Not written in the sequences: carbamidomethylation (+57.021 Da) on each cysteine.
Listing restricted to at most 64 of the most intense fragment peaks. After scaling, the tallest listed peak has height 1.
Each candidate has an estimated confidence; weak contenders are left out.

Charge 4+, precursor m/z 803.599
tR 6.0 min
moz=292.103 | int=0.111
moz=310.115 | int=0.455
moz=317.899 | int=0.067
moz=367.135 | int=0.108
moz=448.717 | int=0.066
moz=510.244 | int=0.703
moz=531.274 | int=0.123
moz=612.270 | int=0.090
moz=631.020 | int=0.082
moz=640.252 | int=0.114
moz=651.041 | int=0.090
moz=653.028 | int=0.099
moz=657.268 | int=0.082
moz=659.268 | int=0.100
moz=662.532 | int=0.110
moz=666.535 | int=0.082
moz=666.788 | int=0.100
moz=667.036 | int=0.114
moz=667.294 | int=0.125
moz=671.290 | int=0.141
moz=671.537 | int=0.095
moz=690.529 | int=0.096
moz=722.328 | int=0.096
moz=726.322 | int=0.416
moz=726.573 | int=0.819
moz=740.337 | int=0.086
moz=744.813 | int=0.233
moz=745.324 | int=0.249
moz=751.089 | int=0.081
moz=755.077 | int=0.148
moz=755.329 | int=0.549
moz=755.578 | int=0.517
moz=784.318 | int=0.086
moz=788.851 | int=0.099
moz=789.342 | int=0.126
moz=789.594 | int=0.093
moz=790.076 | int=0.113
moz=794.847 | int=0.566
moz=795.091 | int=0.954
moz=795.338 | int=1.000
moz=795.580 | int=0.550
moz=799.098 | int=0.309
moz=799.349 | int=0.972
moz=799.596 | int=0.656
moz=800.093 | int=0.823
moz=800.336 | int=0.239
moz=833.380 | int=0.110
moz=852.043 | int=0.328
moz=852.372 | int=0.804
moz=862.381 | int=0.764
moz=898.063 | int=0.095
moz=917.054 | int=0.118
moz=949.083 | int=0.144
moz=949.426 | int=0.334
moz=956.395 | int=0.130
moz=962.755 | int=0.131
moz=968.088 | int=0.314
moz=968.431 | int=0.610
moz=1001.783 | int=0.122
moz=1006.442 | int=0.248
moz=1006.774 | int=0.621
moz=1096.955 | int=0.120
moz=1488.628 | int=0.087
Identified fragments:
292.103 → b3-H2O
310.115 → b3
367.135 → b4
510.244 → y8++
531.274 → y4
640.252 → b7-H2O
726.322 → y29++++
726.573 → y29++++ isotope
744.813 → b16++
755.077 → y30++++
789.342 → y31++++
789.594 → y31++++ isotope
799.098 → precursor-H2O++++
799.349 → precursor-NH3++++
799.596 → precursor-NH3++++ isotope
852.043 → y25+++
852.372 → y25+++ isotope
862.381 → y16++
949.083 → y28+++
949.426 → y28+++ isotope
968.088 → y29+++
1006.442 → y30+++
1006.774 → y30+++ isotope
1096.955 → b24++
1488.628 → b16
Best candidate: GHDGPGHGGGGHRGHDGGHSHGGDMSNRPVCR (tentative, 60%)
Precursor neutral mass: 3210.367 Da

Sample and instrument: This one is from Homo sapiens. The digestion used trypsin. MS2 fragmentation method: HCD.